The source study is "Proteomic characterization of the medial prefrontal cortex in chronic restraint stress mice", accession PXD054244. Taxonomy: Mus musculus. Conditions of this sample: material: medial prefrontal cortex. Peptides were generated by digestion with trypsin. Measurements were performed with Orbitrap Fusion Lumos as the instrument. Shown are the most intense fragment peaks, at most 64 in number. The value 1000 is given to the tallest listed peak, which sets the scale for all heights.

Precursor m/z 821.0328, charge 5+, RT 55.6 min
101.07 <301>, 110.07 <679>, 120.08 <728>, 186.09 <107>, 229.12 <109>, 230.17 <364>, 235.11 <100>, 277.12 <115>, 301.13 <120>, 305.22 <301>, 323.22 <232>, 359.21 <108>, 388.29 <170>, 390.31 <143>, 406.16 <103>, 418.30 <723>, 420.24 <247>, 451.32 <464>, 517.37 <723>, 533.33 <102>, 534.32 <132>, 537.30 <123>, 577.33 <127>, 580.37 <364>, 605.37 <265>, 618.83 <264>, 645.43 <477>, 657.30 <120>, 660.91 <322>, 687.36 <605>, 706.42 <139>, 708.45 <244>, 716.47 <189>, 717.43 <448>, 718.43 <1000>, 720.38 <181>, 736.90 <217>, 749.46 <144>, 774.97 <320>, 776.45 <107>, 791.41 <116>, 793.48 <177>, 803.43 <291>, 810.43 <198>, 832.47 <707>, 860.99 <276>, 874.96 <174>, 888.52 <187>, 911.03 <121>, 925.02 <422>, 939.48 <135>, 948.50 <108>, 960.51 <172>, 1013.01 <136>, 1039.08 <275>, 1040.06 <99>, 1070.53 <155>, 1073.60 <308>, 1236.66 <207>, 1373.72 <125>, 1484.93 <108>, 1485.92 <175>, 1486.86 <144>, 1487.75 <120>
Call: [+304.2071]-IVQAGDK[+304.2071]DLDGQLDFEEFVHYLQDHEK[+304.2071]
Estimated probability: 0.90
Competing matches: -
Molecular formula: C166[13C]21H285N39[15N]6O57
Precursor error: -0.9 ppm
Cleavages seen: 23 of 26
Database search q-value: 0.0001
Organism: Mus musculus
Observed mass: 4100.128 Da
Residues whose order the peaks leave open: G5-D6, D10-G11, Q23-D24
Peak identities: 101.07 -> Imm-Q, 110.07 -> Imm-H, 120.08 -> Imm-F, 186.09 -> int. GQ, 229.12 -> int. DL, 277.12 -> int. FE, 301.13 -> int. HY, 305.22 -> intact tag, 359.21 -> y3++, 390.31 -> a1, 406.16 -> int. FEE, 418.30 -> b1, 451.32 -> y1, 517.37 -> b2, 537.30 -> y6++, 580.37 -> y2, 618.83 -> y7++, 645.43 -> b3, 660.91 -> b7++, 687.36 -> y8++, 716.47 -> b4, 717.43 -> y3, 718.43 -> b8++, 736.90 -> y9++, 774.97 -> b9++, 776.45 -> int. DK[+304.2071]DL, 810.43 -> y10++, 860.99 -> b11++, 874.96 -> y11++, 888.52 -> b6, 925.02 -> b12++, 939.48 -> y12++, 960.51 -> y5, 1013.01 -> y13++, 1039.08 -> b14++, 1070.53 -> y14++, 1073.60 -> y6, 1236.66 -> y7, 1373.72 -> y8